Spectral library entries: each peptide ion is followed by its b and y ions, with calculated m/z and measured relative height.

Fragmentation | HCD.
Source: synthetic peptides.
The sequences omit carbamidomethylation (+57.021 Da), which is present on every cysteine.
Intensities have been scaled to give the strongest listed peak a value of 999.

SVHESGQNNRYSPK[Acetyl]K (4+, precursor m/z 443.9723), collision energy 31
147.113;210 y(1)
159.113;380 y(2)++
187.108;50 b(2)
207.639;90 y(3)++
227.108;10 b(4)++
270.624;30 b(5)++
299.135;30 b(6)++
317.218;180 y(2)
324.167;250 b(3)
370.508;20 b(10)+++
410.737;50 y(6)++
414.271;679 y(3)
453.209;200 b(4)
467.759;320 y(7)++
501.303;130 y(4)
524.780;999 y(8)++
529.594;140 y(13)+++
540.241;120 b(5)
555.258;100 b(10)++
562.617;10 y(14)+++
588.810;110 y(9)++
597.263;160 b(6)
617.320;80 y(10)++
636.789;40 b(11)++
660.836;50 y(11)++
664.366;50 y(5)

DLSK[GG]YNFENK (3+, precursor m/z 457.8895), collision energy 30
147.113;400 y(1)
229.118;450 b(2)
261.156;999 y(2)
269.137;90 y(4)++
316.150;30 b(3)
361.179;60 b(5)++
390.198;280 y(3)
528.759;110 y(7)++
537.267;549 y(4)
572.275;280 y(8)++
651.310;450 y(5)
721.352;40 b(5)
814.373;889 y(6)

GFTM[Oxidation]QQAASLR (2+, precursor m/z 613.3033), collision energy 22
175.119;130 y(1)
205.097;60 b(2)
288.203;70 y(2)
306.145;110 b(3)
375.235;350 y(3)
387.217;20 y(7)++
446.272;220 y(4)
453.180;80 b(4)
460.735;200 y(8)++
511.258;999 y(9)++
517.309;290 y(5)
645.368;230 y(6)
709.297;90 b(6)
773.426;330 y(7)
780.334;90 b(7)
851.372;140 b(8)
920.462;140 y(8)
938.404;20 b(9)
1021.510;110 y(9)
1051.488;40 b(10)

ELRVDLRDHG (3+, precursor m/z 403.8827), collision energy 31
213.098;40 y(2)
299.159;999 y(5)++
328.125;20 y(3)
356.672;10 y(6)++
399.235;30 b(3)
406.206;20 y(7)++
499.275;110 b(8)++
540.799;30 y(9)++
567.804;10 b(9)++
597.310;20 y(5)
613.330;400 b(5)
712.337;10 y(6)

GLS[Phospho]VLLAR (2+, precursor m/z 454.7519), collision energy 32
171.113;120 b(2)
175.119;150 y(1)
236.666;40 y(4)++
246.156;180 y(2)
338.111;50 b(3)
359.240;430 y(3)
472.324;999 y(4)
571.393;270 y(5)
738.391;100 y(6)

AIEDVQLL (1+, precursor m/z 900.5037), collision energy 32
132.102;170 y(1)
185.128;549 b(2)
245.186;40 y(2)
314.171;190 b(3)
373.245;100 y(3)
429.198;999 b(4)
472.313;20 y(4)
528.266;450 b(5)
656.325;270 b(6)
769.409;150 b(7)

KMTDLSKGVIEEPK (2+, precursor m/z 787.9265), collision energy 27
147.113;130 y(1)
244.166;999 y(2)
260.143;80 b(2)
373.208;70 y(3)
476.217;150 b(4)
589.301;120 b(5)
615.335;100 y(5)
658.359;310 y(12)++
676.333;60 b(6)
714.874;90 b(13)++
723.879;450 y(13)++
771.425;210 y(7)
804.428;120 b(7)
899.520;100 y(8)
960.518;70 b(9)
986.552;270 y(9)
1073.602;90 b(10)
1099.636;130 y(10)
1202.645;110 b(11)
1214.663;60 y(11)
1315.710;150 y(12)
1331.688;350 b(12)

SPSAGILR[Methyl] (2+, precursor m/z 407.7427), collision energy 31
185.092;310 b(2)
189.135;130 y(1)
272.124;70 b(3)
302.219;60 y(2)
364.227;260 y(7)++
415.303;50 y(3)
472.324;450 y(4)
543.361;420 y(5)
630.393;999 y(6)
727.446;40 y(7)

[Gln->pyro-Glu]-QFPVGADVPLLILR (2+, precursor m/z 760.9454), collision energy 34
175.119;330 y(1)
288.203;220 y(2)
356.160;360 b(3)
401.287;90 y(3)
455.229;250 b(4)
512.250;270 b(5)
583.287;60 b(6)
631.895;110 y(12)++
724.508;999 y(6)
823.576;460 y(7)
938.603;500 y(8)
1009.640;230 y(9)
1066.662;979 y(10)
1165.730;170 y(11)

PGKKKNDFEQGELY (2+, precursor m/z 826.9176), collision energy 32
155.081;43 b(2)
182.081;171 y(1)
283.176;114 b(3)
295.165;228 y(2)
411.271;57 b(4)
522.777;71 b(9)++
586.807;185 b(10)++
615.317;185 b(11)++
679.839;999 b(12)++
736.381;771 b(13)++
768.436;100 b(7)
915.505;86 b(8)
1044.547;214 b(9)
1172.606;128 b(10)
1358.670;128 b(12)

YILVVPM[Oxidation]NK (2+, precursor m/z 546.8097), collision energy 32
261.156;50 y(2)
277.155;450 b(2)
390.239;140 b(3)
408.191;40 y(3)
489.307;30 b(4)
505.244;999 y(4)
604.312;310 y(5)
703.381;170 y(6)
816.465;360 y(7)
929.549;20 y(8)

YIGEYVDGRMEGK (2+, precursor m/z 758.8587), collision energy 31
147.113;90 y(1)
204.134;190 y(2)
277.155;380 b(2)
333.177;40 y(3)
334.176;200 b(3)
446.221;30 y(8)++
463.219;160 b(4)
464.217;50 y(4)
527.753;120 y(9)++
592.274;50 y(10)++
592.774;40 b(10)++
620.785;420 y(11)++
677.340;589 y(6)
792.367;360 y(7)
891.435;390 y(8)
1054.499;460 y(9)
1183.541;70 y(10)
1184.541;70 b(10)
1240.563;999 y(11)
1313.583;90 b(11)
1353.647;30 y(12)

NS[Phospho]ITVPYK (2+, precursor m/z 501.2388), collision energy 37
147.113;260 y(1)
282.049;30 b(2)
310.176;210 y(2)
407.229;999 y(3)
506.297;120 y(4)
607.345;170 y(5)
720.429;10 y(6)